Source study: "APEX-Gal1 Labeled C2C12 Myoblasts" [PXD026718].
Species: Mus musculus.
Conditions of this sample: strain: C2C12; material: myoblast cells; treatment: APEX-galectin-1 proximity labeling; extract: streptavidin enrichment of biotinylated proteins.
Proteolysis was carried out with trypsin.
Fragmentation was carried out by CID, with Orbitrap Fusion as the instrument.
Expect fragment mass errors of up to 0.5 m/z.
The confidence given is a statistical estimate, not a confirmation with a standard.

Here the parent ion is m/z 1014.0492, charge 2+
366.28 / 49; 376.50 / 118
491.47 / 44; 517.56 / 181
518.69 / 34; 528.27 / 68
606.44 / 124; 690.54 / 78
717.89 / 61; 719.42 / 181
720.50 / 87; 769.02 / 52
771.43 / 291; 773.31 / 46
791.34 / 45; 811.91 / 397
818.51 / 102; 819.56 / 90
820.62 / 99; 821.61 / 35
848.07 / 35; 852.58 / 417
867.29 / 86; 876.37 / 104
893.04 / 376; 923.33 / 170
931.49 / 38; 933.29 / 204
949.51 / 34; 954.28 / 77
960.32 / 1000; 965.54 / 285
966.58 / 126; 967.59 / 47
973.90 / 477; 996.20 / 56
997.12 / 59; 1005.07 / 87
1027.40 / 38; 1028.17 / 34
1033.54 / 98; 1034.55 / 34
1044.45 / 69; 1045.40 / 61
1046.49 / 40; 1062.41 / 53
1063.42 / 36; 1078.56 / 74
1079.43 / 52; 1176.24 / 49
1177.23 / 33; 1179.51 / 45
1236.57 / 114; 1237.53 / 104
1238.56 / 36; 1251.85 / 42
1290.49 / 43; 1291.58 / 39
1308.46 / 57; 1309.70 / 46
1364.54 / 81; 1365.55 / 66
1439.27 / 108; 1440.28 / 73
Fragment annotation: y1+ +K(+229.16) 376.50, y2+ +D 491.47, y3+ +D 606.44, y4+ +I 719.42, y5+ +V 818.51, y6+ +F 965.54, y7+ +I 1078.56, y9+ +GT 1236.57, y11+ +GA 1364.54, y15++ 876.37, b8+ 791.34, b10+ +GT 949.51, b11+ +I 1062.41, y15-H2O++ 867.29, b8-H2O+ 773.31, b10-H2O+ 931.49, b11-H2O+ 1044.45, p-H2O++ 1005.07, y6+ isotope 966.58, b11+ isotope 1063.42, y7+ isotope 1079.43, y9+ isotope 1237.53, y11+ isotope 1365.55
Proposed peptides:
1. YILSGEGAGTIFVIDDK(+229.16) (0.99)
Mods: a TMT 6/10/11-plex tag on K17
Monoisotopic mass: 2026.0826 Da
Bonds covered: 10 of 16
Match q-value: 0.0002
Precursor neutral mass: 2026.084 Da
Residues whose order the peaks leave open: Y1-I2, L3-E6, G7-A8, G9-T10